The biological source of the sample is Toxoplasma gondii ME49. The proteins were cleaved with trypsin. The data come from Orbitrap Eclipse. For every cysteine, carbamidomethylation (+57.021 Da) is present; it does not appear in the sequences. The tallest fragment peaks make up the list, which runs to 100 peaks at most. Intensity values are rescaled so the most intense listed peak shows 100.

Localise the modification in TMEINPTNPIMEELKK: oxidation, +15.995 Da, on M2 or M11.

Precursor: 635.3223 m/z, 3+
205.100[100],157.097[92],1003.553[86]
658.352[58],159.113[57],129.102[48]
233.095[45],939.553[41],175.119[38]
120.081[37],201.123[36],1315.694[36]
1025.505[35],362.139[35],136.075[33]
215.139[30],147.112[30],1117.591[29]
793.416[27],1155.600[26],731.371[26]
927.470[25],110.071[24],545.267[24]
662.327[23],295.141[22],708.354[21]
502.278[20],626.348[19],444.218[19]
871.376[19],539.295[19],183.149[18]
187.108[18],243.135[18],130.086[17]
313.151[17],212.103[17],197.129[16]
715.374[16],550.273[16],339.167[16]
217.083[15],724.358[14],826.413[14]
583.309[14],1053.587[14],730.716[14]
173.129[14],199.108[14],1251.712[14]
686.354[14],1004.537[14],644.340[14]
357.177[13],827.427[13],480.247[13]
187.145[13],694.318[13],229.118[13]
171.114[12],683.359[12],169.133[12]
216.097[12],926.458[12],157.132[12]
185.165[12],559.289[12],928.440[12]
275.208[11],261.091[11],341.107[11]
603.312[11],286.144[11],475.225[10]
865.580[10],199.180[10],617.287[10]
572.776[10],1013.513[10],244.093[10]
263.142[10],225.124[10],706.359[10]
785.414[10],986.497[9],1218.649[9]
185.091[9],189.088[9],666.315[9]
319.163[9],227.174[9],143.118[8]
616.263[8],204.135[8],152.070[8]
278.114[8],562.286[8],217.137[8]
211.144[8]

Looking at b2+ at 233.095, y11++ at 658.352 and y8+ at 1003.553, the match is with M11, not with M2. Result: site M11, TMEINPTNPIM(+15.99)EELKK.

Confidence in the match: 0.99
Peak identities: 129.102 [y1-H2O+], 130.086 [y1-NH3+], 147.112 [y1+], 205.100 [a2+], 233.095 [b2+], 275.208 [y2+], 295.141 [internal-NPT-H2O], 313.151 [internal-NPT], 339.167 [internal-EIN-H2O], 357.177 [internal-EIN], 362.139 [b3+], 475.225 [b4+], 502.278 [y8++], 616.263 [internal-PIM(+15.99)EE], 626.348 [y11-CH4SO++], 658.352 [y11++], 706.359 [y12-H2O++], 715.374 [y12++], 793.416 [y6+], 827.427 [y14-H2O++], 939.553 [y8-CH4SO+], 1003.553 [y8+], 1117.591 [y9+], 1218.649 [y10+], 1315.694 [y11+]